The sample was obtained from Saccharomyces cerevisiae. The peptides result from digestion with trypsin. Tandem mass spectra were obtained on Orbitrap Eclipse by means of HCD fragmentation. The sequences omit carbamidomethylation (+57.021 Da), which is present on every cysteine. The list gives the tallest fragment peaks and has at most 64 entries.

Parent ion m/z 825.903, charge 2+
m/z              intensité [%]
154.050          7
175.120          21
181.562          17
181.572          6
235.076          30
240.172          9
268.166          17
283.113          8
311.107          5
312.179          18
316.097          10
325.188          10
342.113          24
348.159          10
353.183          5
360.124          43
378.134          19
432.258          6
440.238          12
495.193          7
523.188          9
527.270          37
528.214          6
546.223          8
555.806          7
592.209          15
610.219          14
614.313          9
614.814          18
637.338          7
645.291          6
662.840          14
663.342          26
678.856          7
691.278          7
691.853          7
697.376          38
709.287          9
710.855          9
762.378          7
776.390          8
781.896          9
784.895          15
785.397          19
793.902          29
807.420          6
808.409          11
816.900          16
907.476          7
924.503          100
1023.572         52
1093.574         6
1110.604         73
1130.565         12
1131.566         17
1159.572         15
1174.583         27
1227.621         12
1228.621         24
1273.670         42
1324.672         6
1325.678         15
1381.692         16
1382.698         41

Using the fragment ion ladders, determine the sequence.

In neutral form, the 2+ precursor at m/z 825.903 has a mass of 1649.791 Da.

Reading from the C-terminal end, the y series starts at water plus a proton (19.018):
y1 175.120: +156.102 = R
y2 312.179: +137.059 = H
y3 440.238: +128.059 = Q
y4 527.270: +87.032 = S
y(n) 697.376: +170.106 = a mass that would fit A + V, or G + L/I
y(n) 924.503: +227.127 = a mass that would fit A + R, or L/I + N, or Q + V
y(n) 1023.572: +99.069 = V
y(n) 1110.604: +87.032 = S
y(n) 1273.670: +163.066 = Y
End of the y ladder to MH+: 377.13 = a stretch that the mass alone does not identify

That gives [gap 377.13]YSV[gap 227.127][gap 170.106]SQHR; these steps do not settle the rest.

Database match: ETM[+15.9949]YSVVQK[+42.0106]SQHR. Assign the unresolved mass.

ETM[+15.9949] accounts for the 377.13 gap (calc. 377.126).
VQ accounts for the 227.127 gap (calc. 227.127).
K[+42.0106] accounts for the 170.106 gap (calc. 170.106).
Total: 1649.783 Da calculated, 1649.791 Da from the precursor.

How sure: 0.99
Peak labels:
m/z 175.120: y1
m/z 283.113: int M[+15.9949]Y-CO
m/z 311.107: int M[+15.9949]Y
m/z 312.179: y2
m/z 360.124: b3-H2O
m/z 378.134: b3
m/z 440.238: y3
m/z 523.188: b4-H2O
m/z 527.270: y4
m/z 555.806: y9++
m/z 610.219: b5-H2O
m/z 637.338: y10++
m/z 678.856: y11-CH4SO++
m/z 697.376: y5
m/z 709.287: b6-H2O
m/z 710.855: y11++
m/z 793.902: precursor-CH4SO++
m/z 807.420: y6-H2O
m/z 808.409: y6-NH3
m/z 816.900: precursor-H2O++
m/z 907.476: y7-NH3
m/z 924.503: y7
m/z 1023.572: y8
m/z 1093.574: y9-NH3
m/z 1110.604: y9
m/z 1273.670: y10